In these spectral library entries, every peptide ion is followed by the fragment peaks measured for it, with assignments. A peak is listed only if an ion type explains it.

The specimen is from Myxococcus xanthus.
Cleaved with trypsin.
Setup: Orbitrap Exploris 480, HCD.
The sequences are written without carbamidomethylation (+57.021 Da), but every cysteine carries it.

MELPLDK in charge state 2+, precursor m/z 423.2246
261.090 61 b2
262.140 39 y2
326.171 25 int. PLD
375.225 13 y3
439.256 8 int. LPLD
454.266 9 y4-18
472.277 100 y4
567.345 7 y5-18
585.358 66 y5
696.397 9 y6-18
714.403 42 y6
Conf.: very strong

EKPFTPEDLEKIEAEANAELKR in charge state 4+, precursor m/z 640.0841
346.176 55 int. PFT
365.716 11 y6(2+)
401.232 14 y7(2+)
416.298 16 y3
501.274 11 y9(2+)
545.341 24 y4
565.794 13 y10(2+)
575.800 47 y20(4+)
576.051 57 y20(4+) isotope
576.303 48 y20(4+) 2nd isotope
585.314 13 b5-18
616.377 28 y5
622.331 18 y11(2+)
635.583 35 precursor-18(4+)
635.832 56 precursor-17(4+)
636.082 43 precursor-17(4+) isotope
652.339 49 y17(3+)
686.024 32 y18(3+)
686.363 47 y18(3+) isotope
730.418 20 y6
750.899 10 y13(2+)
767.398 80 y20(3+)
801.462 18 y7
930.491 16 y8
978.007 100 y17(2+)
1001.533 15 y9
1028.536 41 y18(2+)
1102.067 14 y19(2+)
1130.586 16 y10
Conf.: very strong